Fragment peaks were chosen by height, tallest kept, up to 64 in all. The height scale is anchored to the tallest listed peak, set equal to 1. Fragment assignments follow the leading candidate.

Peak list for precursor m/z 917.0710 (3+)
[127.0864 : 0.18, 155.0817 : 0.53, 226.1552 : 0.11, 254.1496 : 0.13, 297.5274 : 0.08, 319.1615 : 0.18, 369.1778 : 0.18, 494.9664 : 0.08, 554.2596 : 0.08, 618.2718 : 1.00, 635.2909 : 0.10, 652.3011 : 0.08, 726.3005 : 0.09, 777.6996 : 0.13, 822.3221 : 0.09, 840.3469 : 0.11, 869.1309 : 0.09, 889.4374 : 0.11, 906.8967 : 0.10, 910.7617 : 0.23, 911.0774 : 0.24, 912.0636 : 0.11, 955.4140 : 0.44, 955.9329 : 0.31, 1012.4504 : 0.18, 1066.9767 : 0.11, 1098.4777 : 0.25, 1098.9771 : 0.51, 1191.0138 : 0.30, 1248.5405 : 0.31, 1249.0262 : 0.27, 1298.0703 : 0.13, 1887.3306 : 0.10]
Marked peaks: 319.16 -> y3 +GDK; 618.27 -> y6 +PSD; 889.44 -> y9 +TAV; 635.29 -> y13²⁺; 906.90 -> y19²⁺; 1012.45 -> y21²⁺ +NP; 1098.48 -> y23²⁺ +GD; 1191.01 -> y25²⁺ +GQ; 1248.54 -> y26²⁺ +D; 1298.07 -> y27²⁺ +V; 155.08 -> b2 +GP; 254.15 -> b3 +V; 369.18 -> b4 +D; 554.26 -> b6 +GQ; 726.30 -> b8 +GD; 840.35 -> b9 +N; 127.09 -> a2; 226.16 -> a3; 911.08 -> p-H2O³⁺; 1098.98 -> y23²⁺ 13C
Potential peptides:
1. GPVDGQGDNPGSQAAEHGADTAVPSDGDK | 90%
Mass error: +1.9 ppm | Intensity explained: 69% | Bond coverage: 11 of 28 | Species: Mus musculus | Measured neutral mass: 2748.191 Da

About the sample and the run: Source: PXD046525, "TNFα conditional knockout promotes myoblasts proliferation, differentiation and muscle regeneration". In terms of species, the sample is from Mus musculus. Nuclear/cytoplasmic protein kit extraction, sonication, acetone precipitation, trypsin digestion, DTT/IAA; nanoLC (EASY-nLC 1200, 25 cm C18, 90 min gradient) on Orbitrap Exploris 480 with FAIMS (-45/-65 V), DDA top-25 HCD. Recorded for this sample: material: primary myoblasts; genotype: floxed control (Tnf flox); time: 2 days differentiation; extract: cytoplasmic protein fraction. The protease here was trypsin. Spectra were acquired by HCD fragmentation; the instrument was Orbitrap Exploris 480.